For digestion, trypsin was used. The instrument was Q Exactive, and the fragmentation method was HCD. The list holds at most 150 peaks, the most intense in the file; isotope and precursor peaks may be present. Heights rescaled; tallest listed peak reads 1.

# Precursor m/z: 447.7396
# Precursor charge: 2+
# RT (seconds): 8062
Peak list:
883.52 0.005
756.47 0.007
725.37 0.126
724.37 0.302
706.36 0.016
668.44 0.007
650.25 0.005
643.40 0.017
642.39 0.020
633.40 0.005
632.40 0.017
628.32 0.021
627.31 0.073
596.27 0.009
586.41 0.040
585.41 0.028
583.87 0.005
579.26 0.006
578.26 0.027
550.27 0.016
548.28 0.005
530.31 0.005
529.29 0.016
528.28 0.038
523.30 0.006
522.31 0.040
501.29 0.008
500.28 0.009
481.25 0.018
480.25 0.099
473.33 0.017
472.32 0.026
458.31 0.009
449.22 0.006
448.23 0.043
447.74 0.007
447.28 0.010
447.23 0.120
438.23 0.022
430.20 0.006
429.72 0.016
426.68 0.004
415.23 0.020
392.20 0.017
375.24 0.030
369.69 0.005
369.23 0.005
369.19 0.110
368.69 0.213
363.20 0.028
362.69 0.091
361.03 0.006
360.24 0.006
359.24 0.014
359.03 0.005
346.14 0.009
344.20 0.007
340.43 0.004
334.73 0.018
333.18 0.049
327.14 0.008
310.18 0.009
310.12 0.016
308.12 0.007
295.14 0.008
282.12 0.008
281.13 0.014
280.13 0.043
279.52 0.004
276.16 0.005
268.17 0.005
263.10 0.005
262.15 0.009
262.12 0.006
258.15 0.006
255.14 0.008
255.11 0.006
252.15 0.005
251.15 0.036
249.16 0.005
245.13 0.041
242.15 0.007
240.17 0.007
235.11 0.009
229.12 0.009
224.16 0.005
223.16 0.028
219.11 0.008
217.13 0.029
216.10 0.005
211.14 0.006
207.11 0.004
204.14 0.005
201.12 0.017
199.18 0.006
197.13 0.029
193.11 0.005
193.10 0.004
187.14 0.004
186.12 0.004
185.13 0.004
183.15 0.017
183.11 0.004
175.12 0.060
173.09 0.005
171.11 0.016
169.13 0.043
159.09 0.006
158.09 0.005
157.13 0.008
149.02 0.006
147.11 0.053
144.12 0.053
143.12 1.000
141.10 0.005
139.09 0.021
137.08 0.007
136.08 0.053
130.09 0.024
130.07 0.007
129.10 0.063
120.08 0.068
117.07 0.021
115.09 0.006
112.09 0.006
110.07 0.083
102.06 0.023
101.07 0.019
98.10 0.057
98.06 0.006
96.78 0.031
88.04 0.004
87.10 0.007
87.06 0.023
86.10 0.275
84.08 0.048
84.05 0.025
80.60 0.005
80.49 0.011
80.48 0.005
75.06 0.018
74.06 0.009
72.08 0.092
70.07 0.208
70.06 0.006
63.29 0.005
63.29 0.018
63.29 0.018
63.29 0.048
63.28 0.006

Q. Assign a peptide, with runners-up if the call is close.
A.
1) (cam)-LPFFGEK (good)

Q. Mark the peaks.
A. imm P = 70.07; imm E-H2O = 84.05; imm K-NH3 = 84.08; imm L/I = 86.10; imm L/I isotope = 87.10; imm E = 102.06; imm F = 120.08; y_1-H2O = 129.10; y_1-NH3 = 130.09; a_1 = 143.12; a_1 isotope = 144.12; y_1 = 147.11; b_1 = 171.11; int(PF-CO) = 217.13; a_2 = 240.17; int(PF) = 245.13; y_2-H2O = 258.15; b_2 = 268.17; y_2 = 276.16; int(FF) = 295.14; y_3 = 333.18; y_6²⁺ = 362.69; int(PFF) = 392.20; b_3 = 415.23; int(PFFG) = 449.22; y_4 = 480.25; y_4 isotope = 481.25; int(PFFGE) = 578.26; int(PFFGE) isotope = 579.26; y_5 = 627.31; y_5 isotope = 628.32; y_6-H2O = 706.36; y_6 = 724.37; y_6 isotope = 725.37

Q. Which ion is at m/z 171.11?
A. Identity of m/z 171.11: b_1 - the first residue (L), charge 1+.

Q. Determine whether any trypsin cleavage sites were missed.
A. It has none.

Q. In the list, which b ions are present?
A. b1, b2 and b3.

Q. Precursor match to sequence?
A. m/z calculated: 447.7396. Resulting error: -0.1 ppm.